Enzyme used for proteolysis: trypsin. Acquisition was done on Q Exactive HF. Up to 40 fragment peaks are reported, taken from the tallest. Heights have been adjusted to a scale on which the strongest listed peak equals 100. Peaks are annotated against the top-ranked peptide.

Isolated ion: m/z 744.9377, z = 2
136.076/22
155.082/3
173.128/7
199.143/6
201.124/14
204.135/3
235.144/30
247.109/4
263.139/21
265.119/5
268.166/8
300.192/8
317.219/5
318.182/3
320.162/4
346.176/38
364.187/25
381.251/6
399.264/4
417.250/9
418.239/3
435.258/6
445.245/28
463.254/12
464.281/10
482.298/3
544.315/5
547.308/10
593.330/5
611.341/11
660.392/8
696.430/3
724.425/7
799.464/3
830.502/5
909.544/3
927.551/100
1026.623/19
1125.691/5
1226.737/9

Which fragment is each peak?
136.076,imm. Y
155.082,int(PG)
173.128,int(TV-CO)
199.143,int(VV)
201.124,int(TV)
204.135,y2
235.144,a2
247.109,int(YT-H2O)
263.139,b2
265.119,int(YT)
268.166,int(PGI)
300.192,y3-NH3
317.219,y3
346.176,b3-H2O
364.187,b3
381.251,int(PGIL)
435.258,a4
445.245,b4-H2O
463.254,b4
464.281,y9++
482.298,int(PGILT)
544.315,b5-H2O
547.308,y5
611.341,int(PGILTE)
660.392,y6
830.502,y8
909.544,y9-H2O
927.551,y9
1026.623,y10
1125.691,y11
1226.737,y12

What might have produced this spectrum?
VYTVVPGILTELGK (prob. 99%)

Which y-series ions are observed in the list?
y2, y3, y5, y6, y8, y9, y10, y11 and y12.

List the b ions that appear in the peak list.
b2, b3 and b4.